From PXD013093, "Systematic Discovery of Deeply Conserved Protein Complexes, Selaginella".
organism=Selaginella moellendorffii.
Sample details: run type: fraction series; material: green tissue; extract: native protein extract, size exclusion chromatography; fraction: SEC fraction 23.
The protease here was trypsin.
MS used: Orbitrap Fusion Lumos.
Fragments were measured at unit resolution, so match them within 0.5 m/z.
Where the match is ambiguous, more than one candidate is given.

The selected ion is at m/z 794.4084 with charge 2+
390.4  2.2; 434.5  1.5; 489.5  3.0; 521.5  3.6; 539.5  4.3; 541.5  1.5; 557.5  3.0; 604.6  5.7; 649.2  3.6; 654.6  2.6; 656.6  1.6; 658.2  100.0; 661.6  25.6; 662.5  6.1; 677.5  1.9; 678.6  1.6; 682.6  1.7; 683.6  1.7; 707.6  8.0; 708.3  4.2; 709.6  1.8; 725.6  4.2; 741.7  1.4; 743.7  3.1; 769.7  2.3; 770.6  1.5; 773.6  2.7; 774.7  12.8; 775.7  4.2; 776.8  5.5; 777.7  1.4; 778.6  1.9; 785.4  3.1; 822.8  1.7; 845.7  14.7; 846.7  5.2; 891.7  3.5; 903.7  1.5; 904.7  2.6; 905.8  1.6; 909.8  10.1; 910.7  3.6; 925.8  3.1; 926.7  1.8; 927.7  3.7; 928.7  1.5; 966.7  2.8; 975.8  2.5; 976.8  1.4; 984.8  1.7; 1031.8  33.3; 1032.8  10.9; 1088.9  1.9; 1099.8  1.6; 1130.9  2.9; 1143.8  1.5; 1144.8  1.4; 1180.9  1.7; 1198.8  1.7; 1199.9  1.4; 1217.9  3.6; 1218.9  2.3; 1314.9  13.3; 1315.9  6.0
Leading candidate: SSVPSVWAIGDVTNR (99%)
PTMs: none
Formula: C69H110N20O23
Matched intensity: 79%
Species: Selaginella moellendorffii
Assignments:
390.4	y3
489.5	y4
539.5	b6-H2O
557.5	b6
604.6	y5
658.2	y12²⁺
661.6	y6
662.5	y6 M+1
707.6	y13²⁺
725.6	b7-H2O
743.7	b7
774.7	y7
775.7	y7 M+1
845.7	y8
846.7	y8 M+1
909.8	b9-H2O
927.7	b9
928.7	b9 M+1
966.7	b10-H2O
1031.8	y9
1032.8	y9 M+1
1099.8	b11
1130.9	y10
1198.8	b12
1217.9	y11
1218.9	y11 M+1
1314.9	y12
1315.9	y12 M+1